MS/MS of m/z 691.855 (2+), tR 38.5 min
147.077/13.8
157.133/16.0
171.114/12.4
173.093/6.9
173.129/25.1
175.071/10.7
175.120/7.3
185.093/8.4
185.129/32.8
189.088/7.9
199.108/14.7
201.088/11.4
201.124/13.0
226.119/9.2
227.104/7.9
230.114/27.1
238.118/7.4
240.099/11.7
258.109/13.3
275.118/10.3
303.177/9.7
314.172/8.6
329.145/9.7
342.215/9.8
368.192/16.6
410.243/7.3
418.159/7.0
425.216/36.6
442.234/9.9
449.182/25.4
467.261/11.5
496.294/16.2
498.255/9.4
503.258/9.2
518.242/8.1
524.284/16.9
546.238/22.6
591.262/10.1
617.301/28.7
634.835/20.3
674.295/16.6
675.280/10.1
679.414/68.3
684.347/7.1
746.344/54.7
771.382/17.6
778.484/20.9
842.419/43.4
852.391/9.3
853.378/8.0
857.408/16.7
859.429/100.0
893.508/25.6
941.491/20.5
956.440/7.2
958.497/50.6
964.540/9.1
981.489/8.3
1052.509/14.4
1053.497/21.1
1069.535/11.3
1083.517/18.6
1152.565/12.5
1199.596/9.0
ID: [-17.0265]-QAK[+114.0429]VLENAEGAR (prob. 99%)
Mods: cyclisation to pyroglutamate on the N-terminus and a diglycine remnant of ubiquitin on K3
Monoisotopic mass: 1381.6950 Da
Intensity explained: 31%
Protein: Stress-70 protein, mitochondrial (HSPA9, P38646)
Protein's organism: Homo sapiens
Stretches of unproven order: Q1-K3, A8-E9, G10-A11
Ion assignments:
m/z 859.429: y8
m/z 746.344: y7
m/z 958.497: y9
m/z 425.216: b3
m/z 617.301: y6
m/z 524.284: b4
m/z 258.109: internal-AEG
m/z 240.099: internal-AEG-H2O
m/z 303.177: y3
m/z 329.145: internal-AEGA
m/z 503.258: y5
m/z 175.120: y1

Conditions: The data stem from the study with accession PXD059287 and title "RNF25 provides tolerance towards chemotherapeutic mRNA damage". In terms of species, the sample is from Homo sapiens. SILAC HAP1 lysates (RIPA, 500 mM NaCl, sonication) pooled 1:1:1, acetone precipitated, trypsin digested; diGly antibody or TiO2 enrichment, SCX fractionation, StageTips; nanoLC C18 55 cm, DDA top15 HCD on Orbitrap. Recorded for this sample: strain: HAP1; material: cells; dose: 5 µM; time: 4 hours; extract: diGly (ubiquitin remnant) peptide enrichment. Proteolysis was carried out with trypsin. Run on Q Exactive Plus, fragmented with HCD.